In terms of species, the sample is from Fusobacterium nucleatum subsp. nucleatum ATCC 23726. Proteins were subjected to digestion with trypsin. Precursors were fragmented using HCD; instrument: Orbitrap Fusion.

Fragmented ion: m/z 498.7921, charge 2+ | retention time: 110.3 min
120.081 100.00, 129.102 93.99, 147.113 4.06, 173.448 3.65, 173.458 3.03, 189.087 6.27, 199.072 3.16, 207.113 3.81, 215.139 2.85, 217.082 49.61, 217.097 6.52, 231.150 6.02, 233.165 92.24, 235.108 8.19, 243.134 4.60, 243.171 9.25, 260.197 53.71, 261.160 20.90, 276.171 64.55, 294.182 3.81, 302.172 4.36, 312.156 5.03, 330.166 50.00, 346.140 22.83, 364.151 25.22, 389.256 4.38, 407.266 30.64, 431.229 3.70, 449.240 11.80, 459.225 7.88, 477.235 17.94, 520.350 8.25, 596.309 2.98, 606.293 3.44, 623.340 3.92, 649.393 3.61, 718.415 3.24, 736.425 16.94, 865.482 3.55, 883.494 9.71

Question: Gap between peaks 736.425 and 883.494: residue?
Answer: Gap of 147.069 observed, consistent with residue mass 147.068 for phenylalanine (F).

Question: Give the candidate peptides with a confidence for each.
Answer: IFSEIFKL, 99%

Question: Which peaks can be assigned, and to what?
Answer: Imm-F (120.081), internal SE-CO (189.087), internal SE-H2O (199.072), internal FS-CO (207.113), internal EI-CO (215.139), internal SE (217.082), internal FS-H2O (217.097), a2 (233.165), internal FS (235.108), internal EI (243.134), y2-NH3 (243.171), y2 (260.197), b2 (261.160), internal FK (276.171), internal SEI-H2O (312.156), internal SEI (330.166), internal FSE-H2O (346.140), internal FSE (364.151), y3-H2O (389.256), y3 (407.266), a4 (449.240), b4-H2O (459.225), b4 (477.235), y4 (520.350), y5 (649.393), y6-H2O (718.415), y6 (736.425), b7 (865.482), y7 (883.494)

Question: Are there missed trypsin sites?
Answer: 1 skipped, after K7.

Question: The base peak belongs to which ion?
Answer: m/z 120.081 corresponds to Imm-F, i.e. the immonium ion of phenylalanine.

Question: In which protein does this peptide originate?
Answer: Hydrolase, alpha/beta domain protein (HMPREF0397_0973, D5RCN8), residues 253 to 260.

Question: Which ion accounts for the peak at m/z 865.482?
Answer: The ion at m/z 865.482 is b7, corresponding to the first 7 residues (IFSEIFK), charge 1+.